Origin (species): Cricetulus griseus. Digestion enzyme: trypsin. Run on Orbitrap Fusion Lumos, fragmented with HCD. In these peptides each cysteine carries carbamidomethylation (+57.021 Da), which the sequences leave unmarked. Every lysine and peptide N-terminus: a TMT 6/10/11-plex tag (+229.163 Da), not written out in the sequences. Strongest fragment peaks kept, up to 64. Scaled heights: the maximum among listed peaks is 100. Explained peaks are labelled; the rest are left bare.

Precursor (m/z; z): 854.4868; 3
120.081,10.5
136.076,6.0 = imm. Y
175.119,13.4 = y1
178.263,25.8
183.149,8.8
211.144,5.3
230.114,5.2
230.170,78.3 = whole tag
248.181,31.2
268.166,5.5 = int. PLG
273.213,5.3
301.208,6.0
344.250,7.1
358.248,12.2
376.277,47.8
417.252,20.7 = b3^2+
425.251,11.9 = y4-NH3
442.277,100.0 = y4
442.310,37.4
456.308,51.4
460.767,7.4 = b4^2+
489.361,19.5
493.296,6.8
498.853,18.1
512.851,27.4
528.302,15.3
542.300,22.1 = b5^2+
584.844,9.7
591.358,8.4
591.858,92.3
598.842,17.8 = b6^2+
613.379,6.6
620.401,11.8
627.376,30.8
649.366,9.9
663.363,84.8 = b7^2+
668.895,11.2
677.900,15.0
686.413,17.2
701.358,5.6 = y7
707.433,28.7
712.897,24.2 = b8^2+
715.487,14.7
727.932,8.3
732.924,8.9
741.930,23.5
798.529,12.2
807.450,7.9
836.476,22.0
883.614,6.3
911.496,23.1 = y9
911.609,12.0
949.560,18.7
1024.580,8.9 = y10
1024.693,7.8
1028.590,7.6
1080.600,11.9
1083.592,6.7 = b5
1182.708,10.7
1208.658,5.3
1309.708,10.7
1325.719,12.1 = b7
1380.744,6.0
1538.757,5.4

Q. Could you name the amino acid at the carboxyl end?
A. R (arginine).

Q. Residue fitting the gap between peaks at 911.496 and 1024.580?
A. The distance between the peaks is 113.084, which fits the residue mass of leucine or isoleucine (L/I), 113.084.

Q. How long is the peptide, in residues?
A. Residue count: 19.

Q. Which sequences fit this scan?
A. MKDSYIEVLLPLGSDPGLR
Estimated confidence: 0.99

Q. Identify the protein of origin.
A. Acyl-coenzyme A thioesterase 9 (H671_xg20731, A0A061HZ82), residues 110 to 128 (shared; other genes: 1).

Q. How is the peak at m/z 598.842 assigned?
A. That's b6^2+ at m/z 598.842, in other words the first 6 residues (MKDSYI), charge 2+.

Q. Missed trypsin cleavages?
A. Yes; the enzyme missed 1, after K2.